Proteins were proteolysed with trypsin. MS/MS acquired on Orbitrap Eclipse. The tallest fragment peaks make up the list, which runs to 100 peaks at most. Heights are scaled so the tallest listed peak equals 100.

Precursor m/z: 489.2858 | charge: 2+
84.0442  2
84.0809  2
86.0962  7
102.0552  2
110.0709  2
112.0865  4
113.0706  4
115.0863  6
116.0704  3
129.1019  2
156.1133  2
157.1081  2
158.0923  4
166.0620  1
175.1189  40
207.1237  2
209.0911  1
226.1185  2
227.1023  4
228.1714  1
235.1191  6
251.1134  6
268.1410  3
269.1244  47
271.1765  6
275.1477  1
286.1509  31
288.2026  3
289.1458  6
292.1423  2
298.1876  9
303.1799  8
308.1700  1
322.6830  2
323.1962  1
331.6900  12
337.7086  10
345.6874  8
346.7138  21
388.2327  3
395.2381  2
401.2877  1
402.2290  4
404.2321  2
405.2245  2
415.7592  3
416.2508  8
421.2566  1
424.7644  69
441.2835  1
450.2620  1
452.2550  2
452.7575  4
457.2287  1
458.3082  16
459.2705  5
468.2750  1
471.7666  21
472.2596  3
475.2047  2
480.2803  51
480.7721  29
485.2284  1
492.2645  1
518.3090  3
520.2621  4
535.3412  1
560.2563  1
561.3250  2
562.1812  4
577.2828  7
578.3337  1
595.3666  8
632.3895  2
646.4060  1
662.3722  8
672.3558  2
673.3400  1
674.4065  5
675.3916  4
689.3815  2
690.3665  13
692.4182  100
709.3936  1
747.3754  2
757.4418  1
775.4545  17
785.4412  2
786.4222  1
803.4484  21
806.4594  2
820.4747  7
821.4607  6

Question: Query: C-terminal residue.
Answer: Arginine, written R.

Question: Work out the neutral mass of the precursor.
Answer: 976.557 Da, where the mass equals 2 times (m/z − 1.00728).

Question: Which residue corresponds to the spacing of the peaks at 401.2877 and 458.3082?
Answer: With a residue mass of 57.0215, glycine (G) matches the gap of 57.0205.

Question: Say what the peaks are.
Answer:
692.4182	y6+
424.7644	y7++
480.2803	precursor-H2O++
269.1244	b2-NH3+
175.1189	y1+
286.1509	b2+
480.7721	precursor-NH3++
803.4484	b7+
346.7138	y6++
775.4545	a7+
458.3082	y4+
690.3665	b6+
298.1876	y5++
345.6874	b6++
595.3666	y5+
416.2508	y7-NH3++
662.3722	a6+
577.2828	b5+
86.0962	immonium L/I
271.1765	y2-NH3+
289.1458	b5++
235.1191	internal-PH
112.0865	immonium R-NH3
675.3916	y6-NH3+
520.2621	b4+
158.0923	y1-NH3+
402.2290	b7++
268.1410	b2-H2O+
518.3090	internal-PHGIL
288.2026	y2+
157.1081	y1-H2O+
84.0442	immonium E-H2O
207.1237	internal-PH-CO
405.2245	internal-PHGI
102.0552	a1+
110.0709	immonium H
672.3558	b6-H2O+
785.4412	b7-H2O+
292.1423	internal-PHG
673.3400	b6-NH3+
401.2877	y3+
786.4222	b7-NH3+
492.2645	a4+
441.2835	y4-NH3+
308.1700	internal-HGI
560.2563	b5-NH3+
421.2566	internal-HGIL

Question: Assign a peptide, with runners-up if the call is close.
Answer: ERPHGILR
Certainty: 0.99
Other possibilities: none

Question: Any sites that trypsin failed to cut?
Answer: None present.